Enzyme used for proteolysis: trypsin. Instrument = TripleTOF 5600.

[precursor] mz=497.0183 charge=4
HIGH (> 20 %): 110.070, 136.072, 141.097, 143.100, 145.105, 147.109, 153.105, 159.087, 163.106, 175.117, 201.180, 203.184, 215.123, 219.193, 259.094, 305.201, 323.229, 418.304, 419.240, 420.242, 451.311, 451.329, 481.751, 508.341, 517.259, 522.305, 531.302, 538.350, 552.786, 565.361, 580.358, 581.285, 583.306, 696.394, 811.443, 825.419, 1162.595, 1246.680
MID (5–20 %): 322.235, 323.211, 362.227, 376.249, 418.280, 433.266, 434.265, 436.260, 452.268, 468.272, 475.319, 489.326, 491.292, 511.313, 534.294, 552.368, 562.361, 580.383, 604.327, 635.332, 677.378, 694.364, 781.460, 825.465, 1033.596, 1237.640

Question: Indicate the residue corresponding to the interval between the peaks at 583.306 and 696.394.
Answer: Here the gap is 113.088, a match for leucine or isoleucine (L/I) with its residue mass of 113.084.

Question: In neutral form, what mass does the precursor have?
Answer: Computed: 1984.044 Da. Method: (m/z − 1.00728) × 4.

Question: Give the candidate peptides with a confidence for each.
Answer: (itraq8)-DYLEHAAGIMEK(itraq8)
Est. probability: 99%

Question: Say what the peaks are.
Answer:
110.07  immonium H
420.24  b1
451.31  y1
481.75  b5 2+
517.26  b6 2+
552.79  b7 2+
562.36  y2-H2O
580.36  y2
581.29  b8 2+
583.31  b2
694.36  y3-NH3
696.39  b3
825.42  b4

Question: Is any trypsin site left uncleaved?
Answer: No, none.

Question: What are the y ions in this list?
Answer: y1 and y2.

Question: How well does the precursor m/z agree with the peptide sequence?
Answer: The deviation from the calculated m/z of 497.0210 is -5.4 ppm.

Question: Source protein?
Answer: RanBD1 domain-containing protein (Ahy_B05g079169, A0A444Z939), residues 150 to 161 (not unique: other genes encoding it, 1).